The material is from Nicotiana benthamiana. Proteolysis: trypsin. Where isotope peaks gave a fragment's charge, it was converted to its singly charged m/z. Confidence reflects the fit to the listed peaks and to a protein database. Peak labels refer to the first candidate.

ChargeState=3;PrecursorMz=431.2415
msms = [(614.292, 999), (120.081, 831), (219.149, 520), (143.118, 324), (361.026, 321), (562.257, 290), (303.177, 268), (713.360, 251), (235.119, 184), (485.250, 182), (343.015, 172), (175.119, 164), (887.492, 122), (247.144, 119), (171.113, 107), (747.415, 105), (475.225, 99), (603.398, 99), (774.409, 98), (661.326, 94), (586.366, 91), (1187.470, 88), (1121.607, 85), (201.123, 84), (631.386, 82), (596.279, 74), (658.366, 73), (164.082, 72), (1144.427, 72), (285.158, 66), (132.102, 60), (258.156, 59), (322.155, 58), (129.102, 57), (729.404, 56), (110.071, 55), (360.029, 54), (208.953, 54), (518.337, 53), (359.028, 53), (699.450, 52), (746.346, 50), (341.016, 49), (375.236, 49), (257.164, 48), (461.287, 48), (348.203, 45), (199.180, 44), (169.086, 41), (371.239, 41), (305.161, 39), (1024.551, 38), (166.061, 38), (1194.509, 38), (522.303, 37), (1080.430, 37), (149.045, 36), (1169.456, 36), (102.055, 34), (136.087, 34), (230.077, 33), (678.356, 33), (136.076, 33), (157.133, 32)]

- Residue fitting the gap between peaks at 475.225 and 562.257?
  Observed difference: 87.032. Matching residue: serine (S). Residue mass: 87.032.

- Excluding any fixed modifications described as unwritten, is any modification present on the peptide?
  None.

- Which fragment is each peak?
  y1 at 175.12; y2 at 303.18; y4 at 475.23; y5 at 562.26; y6 at 661.33; y7 at 774.41; y8 at 887.49; y9 at 1024.55; y10 at 1121.61; b2 at 171.11; b6 at 631.39; a2 at 143.12; a6 at 603.40; int. LPH at 348.20; int. LPHL at 461.29; Imm-H at 110.07

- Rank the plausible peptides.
  GLPHLIVSGDQR
Chance of being right: 99%

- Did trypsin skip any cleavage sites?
  There are none.

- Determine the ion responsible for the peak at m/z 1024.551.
  The annotation at m/z 1024.551 is y9, which stands for the last 9 residues (HLIVSGDQR), charge 1+.